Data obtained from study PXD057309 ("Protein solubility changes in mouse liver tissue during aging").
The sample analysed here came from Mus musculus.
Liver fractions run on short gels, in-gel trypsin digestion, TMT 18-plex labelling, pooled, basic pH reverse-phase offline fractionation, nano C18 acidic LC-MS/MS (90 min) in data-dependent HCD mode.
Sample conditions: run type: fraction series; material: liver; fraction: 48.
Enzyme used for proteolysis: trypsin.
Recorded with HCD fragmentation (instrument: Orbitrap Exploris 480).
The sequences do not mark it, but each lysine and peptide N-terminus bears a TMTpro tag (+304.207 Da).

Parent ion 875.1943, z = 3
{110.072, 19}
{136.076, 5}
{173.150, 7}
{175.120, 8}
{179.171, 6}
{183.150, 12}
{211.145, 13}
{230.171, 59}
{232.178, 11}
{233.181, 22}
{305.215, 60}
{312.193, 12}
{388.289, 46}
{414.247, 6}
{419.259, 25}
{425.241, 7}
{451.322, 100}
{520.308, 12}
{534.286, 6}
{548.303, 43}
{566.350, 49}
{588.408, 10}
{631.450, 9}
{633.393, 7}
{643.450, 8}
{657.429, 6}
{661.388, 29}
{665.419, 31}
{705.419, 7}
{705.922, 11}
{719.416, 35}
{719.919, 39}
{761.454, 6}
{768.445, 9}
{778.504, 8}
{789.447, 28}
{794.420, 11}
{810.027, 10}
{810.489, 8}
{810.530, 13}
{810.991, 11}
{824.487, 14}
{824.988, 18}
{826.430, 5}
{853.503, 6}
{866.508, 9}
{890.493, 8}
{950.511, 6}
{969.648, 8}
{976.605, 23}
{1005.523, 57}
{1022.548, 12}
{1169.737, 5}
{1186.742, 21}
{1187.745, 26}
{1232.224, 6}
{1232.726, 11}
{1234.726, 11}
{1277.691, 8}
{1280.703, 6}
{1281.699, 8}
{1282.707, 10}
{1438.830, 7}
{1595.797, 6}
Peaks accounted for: int PI-CO at 183.15, int PI at 211.15, intact tag at 305.22, int PIT at 312.19, b1 at 419.26, int PLVD at 425.24, y1 at 451.32, a2 at 520.31, b2 at 548.30, y2 at 566.35, a3 at 633.39, int KPI at 643.45, b3 at 661.39, y3 at 665.42, b7 2+ at 719.42, b7 2+ iso1 at 719.92, a4 at 761.45, y4 at 778.50, b4 at 789.45, y9 2+ at 810.03, y9 2+ iso1 at 810.53, b9 2+ at 824.49, b9 2+ iso1 at 824.99, b5 at 890.49, y6 at 976.61, b6 at 1005.52, y8 at 1186.74, y8 iso1 at 1187.75
Peptide candidates:
1) NELQTDKPITPLVDK (high, 99%)
Mods: only the fixed ones; Calculated monoisotopic mass: 2622.5414 Da; Explained intensity: 64%; Bond coverage: 12 of 14; Source protein: Damage-control phosphatase ARMT1 (Armt1, A6H630); Position in protein: 67-81; Stretches of unproven order: P8-I9, T10-P11